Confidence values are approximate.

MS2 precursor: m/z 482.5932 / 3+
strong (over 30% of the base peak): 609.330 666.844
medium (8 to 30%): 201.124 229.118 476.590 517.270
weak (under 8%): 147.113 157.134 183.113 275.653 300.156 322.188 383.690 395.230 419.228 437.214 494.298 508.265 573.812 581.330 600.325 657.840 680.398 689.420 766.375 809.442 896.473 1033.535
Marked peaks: y1 +K (147.113); y3 +TF (395.230); y4 +V (494.298); y5 +S (581.330); y6 +V (680.398); y7 +E (809.442); y8 +S (896.473); y9 +H (1033.535); y9^2 (517.270); y10^2 +I (573.812); y11^2 +A (609.330); y12^2 +D (666.844); b2 +LD (229.118); b3 +A (300.156); b5^2 +IH (275.653); b7 +SE (766.375); b7^2 (383.690); y9-18^2 (508.265); y11-18^2 (600.325); y12-18^2 (657.840); a2 (201.124); precursor-18^3 (476.590); internal AIH (322.188); internal DAIH (437.214)
Peptide call: LDAIHSEVSVTFK
Est. probability: 0.99
PTMs: none
Chemical formula: C65H104N16O21
Calculated monoisotopic mass: 1444.7562 Da
Precursor neutral mass: 1444.758 Da

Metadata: Recorded for this sample: run type: standard. Fragmentation | HCD. These are synthetic peptides, not a digest.